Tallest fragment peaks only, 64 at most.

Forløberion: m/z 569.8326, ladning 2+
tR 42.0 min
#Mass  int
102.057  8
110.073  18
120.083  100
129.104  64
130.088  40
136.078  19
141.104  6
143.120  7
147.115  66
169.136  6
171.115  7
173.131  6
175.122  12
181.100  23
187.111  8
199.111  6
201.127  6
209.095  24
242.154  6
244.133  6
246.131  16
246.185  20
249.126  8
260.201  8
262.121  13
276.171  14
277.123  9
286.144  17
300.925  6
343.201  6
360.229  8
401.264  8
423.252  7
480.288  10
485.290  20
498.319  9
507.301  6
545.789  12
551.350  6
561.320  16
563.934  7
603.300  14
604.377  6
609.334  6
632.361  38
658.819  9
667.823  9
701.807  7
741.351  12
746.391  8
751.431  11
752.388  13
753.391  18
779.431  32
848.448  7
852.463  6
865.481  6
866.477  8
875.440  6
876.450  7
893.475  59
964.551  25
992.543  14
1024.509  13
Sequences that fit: {"RTGAVFFNVK": 0.99}
Mods: none; Calculated monoisotopic mass: 1137.6295 Da; Mass error: +18.6 ppm; Neutral mass: 1137.651 Da; Order taken from the database: R1-V5
Assigned peaks:
- 120.083: imm(F)
- 147.115: y1
- 129.104: y1-H2O
- 893.475: b8
- 130.088: y1-NH3
- 632.361: b6
- 779.431: b7
- 964.551: a9
- 246.185: y2
- 485.290: b5
- 561.320: parent-NH3^2+
- 992.543: b9
- 262.121: int FN
- 751.431: a7
- 360.229: y3
- 143.120: int AV-CO
- 171.115: int AV
- 876.450: b8-NH3
- 865.481: a8
- 507.301: y4
- 343.201: y3-NH3

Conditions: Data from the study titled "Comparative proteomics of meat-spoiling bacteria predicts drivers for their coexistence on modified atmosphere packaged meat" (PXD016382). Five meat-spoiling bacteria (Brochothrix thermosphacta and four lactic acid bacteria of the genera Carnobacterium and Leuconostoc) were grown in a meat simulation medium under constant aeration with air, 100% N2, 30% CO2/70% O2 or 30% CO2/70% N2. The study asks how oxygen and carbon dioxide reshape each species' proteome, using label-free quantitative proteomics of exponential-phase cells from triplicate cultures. Sample details: material: bacterial cells; medium: meat simulation medium; time: exponential growth phase. Protease: trypsin. Instrument used: Q Exactive HF-X. Fragmentation used: HCD.